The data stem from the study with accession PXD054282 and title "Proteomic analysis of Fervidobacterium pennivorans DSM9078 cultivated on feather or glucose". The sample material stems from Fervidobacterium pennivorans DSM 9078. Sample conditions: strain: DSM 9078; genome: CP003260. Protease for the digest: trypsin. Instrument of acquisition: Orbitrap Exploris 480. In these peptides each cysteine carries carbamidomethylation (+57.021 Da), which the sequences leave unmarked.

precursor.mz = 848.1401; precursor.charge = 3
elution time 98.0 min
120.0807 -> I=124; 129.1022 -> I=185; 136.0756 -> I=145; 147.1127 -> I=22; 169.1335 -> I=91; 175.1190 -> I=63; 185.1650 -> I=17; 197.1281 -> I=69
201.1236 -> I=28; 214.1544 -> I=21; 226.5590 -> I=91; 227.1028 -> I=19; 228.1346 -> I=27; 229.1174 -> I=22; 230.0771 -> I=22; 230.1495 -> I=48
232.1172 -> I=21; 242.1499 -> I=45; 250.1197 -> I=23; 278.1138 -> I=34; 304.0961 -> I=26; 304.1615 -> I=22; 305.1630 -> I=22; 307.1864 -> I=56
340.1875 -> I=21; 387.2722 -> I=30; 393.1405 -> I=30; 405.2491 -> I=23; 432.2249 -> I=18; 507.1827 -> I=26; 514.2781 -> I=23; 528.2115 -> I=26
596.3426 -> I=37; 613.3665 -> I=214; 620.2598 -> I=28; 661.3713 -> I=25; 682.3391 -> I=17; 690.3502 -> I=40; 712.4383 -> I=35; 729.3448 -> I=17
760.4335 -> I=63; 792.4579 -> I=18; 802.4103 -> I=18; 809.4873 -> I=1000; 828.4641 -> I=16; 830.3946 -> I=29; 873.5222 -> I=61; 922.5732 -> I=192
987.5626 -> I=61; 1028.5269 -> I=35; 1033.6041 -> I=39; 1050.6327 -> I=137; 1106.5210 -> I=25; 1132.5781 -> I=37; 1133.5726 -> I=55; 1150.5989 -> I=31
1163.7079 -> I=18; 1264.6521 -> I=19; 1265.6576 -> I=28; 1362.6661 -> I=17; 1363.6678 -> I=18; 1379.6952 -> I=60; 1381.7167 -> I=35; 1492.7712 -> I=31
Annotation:
- imm. F, 120.08
- imm. Y, 136.08
- int(PV-CO), 169.13
- y1, 175.12
- int(PV), 197.13
- int(DL-CO), 201.12
- int(LQ-CO), 214.15
- int(PE), 227.10
- int(LN), 228.13
- int(DL), 229.12
- int(ND), 230.08
- b2, 230.15
- int(LQ), 242.15
- int(NY-CO), 250.12
- int(NY), 278.11
- y5++, 307.19
- int(PEI), 340.19
- y3, 387.27
- int(YND), 393.14
- y7++, 405.25
- int(LGNF), 432.22
- int(NYND), 507.18
- y5-NH3, 596.34
- y5, 613.37
- b6, 661.37
- b12++, 690.35
- y6, 712.44
- b7, 760.43
- y7-NH3, 792.46
- b14-NH3++, 802.41
- y7, 809.49
- b8, 873.52
- y8, 922.57
- b9, 987.56
- y9-NH3, 1033.60
- y9, 1050.63
- y10, 1163.71
- b11, 1264.65
- b11 M+1, 1265.66
- b12-NH3, 1362.67
- b12-NH3 M+1, 1363.67
- b12, 1379.70
- b13, 1492.77
Proposed peptide: TKLGNFVLNYNDLQLPVPEIVR [confident, 99%]
PTMs: none
Elemental formula: C117H188N30O33
Calculated monoisotopic mass: 2541.3955 Da
Share of listed intensity explained: 80%
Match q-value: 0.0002
From protein: Diguanylate cyclase (GGDEF) domain-containing protein (Ferpe_1152, H9UCK9)
Taxon: Fervidobacterium pennivorans
Measured neutral mass: 2541.398 Da
Residues the ladder does not order: T1-K2, L3-F6, Y10-N11, P18-E19, I20-V21